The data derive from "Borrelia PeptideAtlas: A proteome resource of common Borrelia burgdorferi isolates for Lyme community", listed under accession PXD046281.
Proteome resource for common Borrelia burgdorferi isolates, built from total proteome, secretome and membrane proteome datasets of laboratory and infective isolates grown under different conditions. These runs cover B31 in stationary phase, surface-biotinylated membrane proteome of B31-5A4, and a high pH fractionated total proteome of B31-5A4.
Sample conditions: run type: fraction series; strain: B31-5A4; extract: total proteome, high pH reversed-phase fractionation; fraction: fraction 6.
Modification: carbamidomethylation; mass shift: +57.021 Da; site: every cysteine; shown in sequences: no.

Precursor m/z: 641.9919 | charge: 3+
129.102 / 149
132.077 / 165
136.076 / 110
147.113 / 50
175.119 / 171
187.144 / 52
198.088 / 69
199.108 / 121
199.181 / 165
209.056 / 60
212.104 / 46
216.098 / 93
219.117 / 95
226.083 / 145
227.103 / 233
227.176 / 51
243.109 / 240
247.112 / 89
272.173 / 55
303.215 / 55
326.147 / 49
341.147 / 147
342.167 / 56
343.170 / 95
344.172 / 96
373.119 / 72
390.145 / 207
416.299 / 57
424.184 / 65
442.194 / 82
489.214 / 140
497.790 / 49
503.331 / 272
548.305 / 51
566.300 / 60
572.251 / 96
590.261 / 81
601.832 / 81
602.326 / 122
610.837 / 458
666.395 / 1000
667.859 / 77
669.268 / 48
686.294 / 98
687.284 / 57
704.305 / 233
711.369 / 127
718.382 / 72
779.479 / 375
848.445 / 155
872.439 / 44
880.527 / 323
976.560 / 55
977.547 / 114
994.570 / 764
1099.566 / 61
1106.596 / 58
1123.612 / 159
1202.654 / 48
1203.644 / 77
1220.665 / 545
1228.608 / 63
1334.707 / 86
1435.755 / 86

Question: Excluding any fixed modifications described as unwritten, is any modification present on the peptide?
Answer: Yes, specifically oxidation on M3.

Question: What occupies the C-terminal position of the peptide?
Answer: R, arginine.

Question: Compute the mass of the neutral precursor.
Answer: Take the m/z, subtract 1.00728, multiply what remains by 3, and you get 1922.954 Da.

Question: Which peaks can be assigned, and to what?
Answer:
- 175.12: y1 +R
- 303.22: y2 +K
- 416.30: y3 +I
- 503.33: y4 +S
- 666.40: y5 +Y
- 779.48: y6 +I
- 880.53: y7 +T
- 994.57: y8 +N
- 497.79: y8^2
- 1123.61: y9 +E
- 1220.67: y10 +P
- 610.84: y10^2
- 1334.71: y11 +N
- 667.86: y11^2
- 1435.76: y12 +T
- 718.38: y12^2
- 243.11: b2 +NQ
- 390.15: b3 +M[Oxidation]
- 489.21: b4 +V
- 590.26: b5 +T
- 704.31: b6 +N
- 976.56: y8-H2O
- 977.55: y8-NH3
- 1106.60: y9-NH3
- 1202.65: y10-H2O
- 1203.64: y10-NH3
- 601.83: y10-H2O^2
- 602.33: y10-NH3^2
- 226.08: b2-NH3
- 326.15: b3-CH4SO
- 373.12: b3-NH3
- 572.25: b5-H2O
- 686.29: b6-H2O
- 687.28: b6-NH3
- 198.09: internal TN-H2O
- 199.11: internal PE-CO
- 212.10: internal NP
- 216.10: internal TN
- 219.12: internal M[Oxidation]V-CO
- 227.10: internal PE
- 247.11: internal M[Oxidation]V
- 341.15: internal NPE
- 442.19: internal TNPE
- 136.08: Y immonium

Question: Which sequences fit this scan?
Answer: NQM[Oxidation]VTNPENTIYSIKR
Estimated confidence: 99%

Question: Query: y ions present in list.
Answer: y1, y2, y3, y4, y5, y6, y7, y8, y9, y10, y11 and y12.

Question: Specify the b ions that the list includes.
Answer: b2, b3, b4, b5 and b6.